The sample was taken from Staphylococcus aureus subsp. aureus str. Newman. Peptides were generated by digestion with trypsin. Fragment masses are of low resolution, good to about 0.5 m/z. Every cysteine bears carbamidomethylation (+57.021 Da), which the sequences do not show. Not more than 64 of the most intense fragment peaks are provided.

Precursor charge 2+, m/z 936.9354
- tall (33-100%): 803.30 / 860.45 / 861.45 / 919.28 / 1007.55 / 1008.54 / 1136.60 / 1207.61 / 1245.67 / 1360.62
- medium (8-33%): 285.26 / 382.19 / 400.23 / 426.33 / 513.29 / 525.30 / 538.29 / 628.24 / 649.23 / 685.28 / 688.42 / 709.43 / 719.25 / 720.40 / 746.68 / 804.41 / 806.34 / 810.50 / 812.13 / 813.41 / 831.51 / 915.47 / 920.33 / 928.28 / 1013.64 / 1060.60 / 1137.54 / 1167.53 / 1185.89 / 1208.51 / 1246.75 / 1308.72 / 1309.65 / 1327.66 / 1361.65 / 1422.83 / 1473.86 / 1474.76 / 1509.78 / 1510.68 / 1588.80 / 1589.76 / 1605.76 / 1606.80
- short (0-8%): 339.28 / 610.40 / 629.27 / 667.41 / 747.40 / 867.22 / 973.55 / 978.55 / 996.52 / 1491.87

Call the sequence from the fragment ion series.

Precursor (2+) at m/z 936.9354: neutral mass 1871.856 Da.

We read the y series from the C-terminus, starting from water plus a proton (19.018):
y? 339.28: +320.26 = maybe C(+57.02) + C(+57.02)
y? 426.33: +87.05 = S
y? 525.30: +98.97 = V
y? 688.42: +163.12 = Y
y? 803.30: +114.88 = D
y? 860.45: +57.15 = G
y? 1007.55: +147.10 = F
y? 1136.60: +129.05 = E
y? 1207.61: +71.01 = A
y? 1308.72: +101.11 = T
y? 1422.83: +114.11 = N
y? 1509.78: +86.95 = S
Spacing between the final y ion and MH+: 363.08 = a stretch that the mass alone does not identify

That gives [gap 363.08]SNTAEFGDYVS[gap 320.26]; these steps do not settle the rest.

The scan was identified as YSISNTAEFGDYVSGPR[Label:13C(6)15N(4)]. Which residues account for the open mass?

- YSI: calculated 363.179, observed 363.08
- GPR[Label:13C(6)15N(4)]: calculated 320.184, observed 320.26
The whole peptide comes to 1871.857 Da, against 1871.856 measured.

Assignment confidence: 0.99
Labelled peaks: 339.28 (y3); 426.33 (y4); 525.30 (y5); 688.42 (y6); 803.30 (y7); 860.45 (y8); 1007.55 (y9); 1136.60 (y10); 1207.61 (y11); 1308.72 (y12); 1422.83 (y13); 1509.78 (y14); 812.13 (y15++); 1013.64 (b9); 1491.87 (y14-H2O); 1605.76 (y15-NH3); 649.23 (b6-NH3); 720.40 (b7-NH3); 996.52 (b9-NH3); 1167.53 (b11-H2O); 709.43 (a7); 928.28 (precursor-H2O++); 804.41 (y7 isotope); 861.45 (y8 isotope); 1008.54 (y9 isotope); 1137.54 (y10 isotope); 1208.51 (y11 isotope); 1510.68 (y14 isotope); 1606.80 (y15-NH3 isotope)